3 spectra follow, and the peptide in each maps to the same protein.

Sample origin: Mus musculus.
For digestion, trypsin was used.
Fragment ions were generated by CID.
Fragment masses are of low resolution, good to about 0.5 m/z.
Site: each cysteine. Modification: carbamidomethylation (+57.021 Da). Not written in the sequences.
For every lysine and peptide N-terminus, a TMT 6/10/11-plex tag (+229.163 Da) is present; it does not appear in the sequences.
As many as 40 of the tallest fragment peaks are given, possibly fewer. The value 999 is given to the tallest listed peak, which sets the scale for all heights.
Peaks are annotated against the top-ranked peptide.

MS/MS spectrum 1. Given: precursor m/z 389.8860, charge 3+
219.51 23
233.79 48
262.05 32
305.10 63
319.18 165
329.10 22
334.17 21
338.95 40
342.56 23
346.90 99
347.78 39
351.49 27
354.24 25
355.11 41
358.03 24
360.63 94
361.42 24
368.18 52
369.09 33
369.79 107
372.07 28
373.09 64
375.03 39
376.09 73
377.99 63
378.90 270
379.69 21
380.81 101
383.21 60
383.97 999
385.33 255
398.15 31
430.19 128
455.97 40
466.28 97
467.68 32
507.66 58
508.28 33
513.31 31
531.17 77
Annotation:
373.09	y3
430.19	y4
531.17	y5
329.10	b1
466.28	b2
319.18	b4(2+)
369.79	b5(2+)
360.63	b5-18(2+)
383.97	parent-18(3+)
Putative peptide: VHGNTGPTR
Estimated confidence: 99%
Also possible: n/a

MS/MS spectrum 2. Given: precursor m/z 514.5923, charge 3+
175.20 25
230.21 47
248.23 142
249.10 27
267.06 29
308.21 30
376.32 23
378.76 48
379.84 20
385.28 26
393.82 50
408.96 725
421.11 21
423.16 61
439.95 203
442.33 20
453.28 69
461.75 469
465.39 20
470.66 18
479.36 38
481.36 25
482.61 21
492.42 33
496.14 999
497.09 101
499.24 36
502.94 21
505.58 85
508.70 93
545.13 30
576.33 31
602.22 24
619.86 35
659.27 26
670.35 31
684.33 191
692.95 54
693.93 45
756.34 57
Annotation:
175.20	y1
545.13	y5
602.22	y6
659.27	y7
756.34	y8
378.76	y8(2+)
499.24	b8(2+)
576.33	b10(2+)
619.86	b11(2+)
684.33	b12(2+)
461.75	b7-18(2+)
508.70	parent-18(3+)
Putative peptide: NRDGNPGGPGSER
Estimated confidence: 99%
Also possible: n/a

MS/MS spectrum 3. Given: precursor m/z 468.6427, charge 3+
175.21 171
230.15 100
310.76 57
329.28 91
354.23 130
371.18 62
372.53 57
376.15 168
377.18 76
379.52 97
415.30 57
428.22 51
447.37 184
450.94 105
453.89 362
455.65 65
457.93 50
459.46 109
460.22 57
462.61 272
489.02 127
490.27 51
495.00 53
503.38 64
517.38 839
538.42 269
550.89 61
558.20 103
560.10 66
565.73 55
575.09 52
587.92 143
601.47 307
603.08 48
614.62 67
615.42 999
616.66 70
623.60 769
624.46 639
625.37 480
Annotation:
175.21	y1
371.18	y3
415.30	y5(2+)
489.02	y6(2+)
538.42	y7(2+)
329.28	b1
428.22	b2
517.38	b5(2+)
615.42	b7(2+)
354.23	y3-17
462.61	parent-18(3+)
Putative peptide: VVFTKPVR
Estimated confidence: 99%
Also possible: n/a

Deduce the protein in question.
U5 small nuclear ribonucleoprotein TSSC4 (Tssc4, Q9JHE7).

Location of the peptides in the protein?
VHGNTGPTR (137-145), VVFTKPVR (210-217), NRDGNPGGPGSER (301-313).

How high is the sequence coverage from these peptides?
The peptides cover 30 of the 317 residues, i.e. 9%.